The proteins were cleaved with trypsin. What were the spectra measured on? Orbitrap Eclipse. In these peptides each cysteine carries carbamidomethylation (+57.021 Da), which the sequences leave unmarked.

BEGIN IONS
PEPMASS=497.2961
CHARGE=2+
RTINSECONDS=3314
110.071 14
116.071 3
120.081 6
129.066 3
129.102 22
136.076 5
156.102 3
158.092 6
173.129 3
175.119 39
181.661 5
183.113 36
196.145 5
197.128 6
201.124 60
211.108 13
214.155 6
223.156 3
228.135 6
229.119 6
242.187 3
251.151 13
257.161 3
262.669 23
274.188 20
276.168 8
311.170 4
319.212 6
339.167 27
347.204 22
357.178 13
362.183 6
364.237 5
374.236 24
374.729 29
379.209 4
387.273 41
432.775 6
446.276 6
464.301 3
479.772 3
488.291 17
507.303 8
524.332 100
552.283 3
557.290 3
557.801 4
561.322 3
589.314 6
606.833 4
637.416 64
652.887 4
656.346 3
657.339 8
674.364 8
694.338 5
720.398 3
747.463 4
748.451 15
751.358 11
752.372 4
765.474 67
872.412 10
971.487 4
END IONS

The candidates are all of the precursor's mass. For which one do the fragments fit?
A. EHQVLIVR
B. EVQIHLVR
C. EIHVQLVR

B, which is EVQIHLVR.

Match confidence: near certain, 99%
What each peak is:
175.119	y1+
274.188	y2+
387.273	y3+
524.332	y4+
262.669	y4++
637.416	y5+
319.212	y5++
765.474	y6+
432.775	y7++
229.119	b2+
357.178	b3+
158.092	y1-NH3+
257.161	y2-NH3+
507.303	y4-NH3+
748.451	y6-NH3+
374.729	y6-NH3++
211.108	b2-H2O+
339.167	b3-H2O+
589.314	b5-H2O+
201.124	a2+
488.291	precursor-H2O++
223.156	IH-CO internal
228.135	VQ internal
251.151	IH internal
364.237	IHL internal
379.209	QIH internal
110.071	Imm-H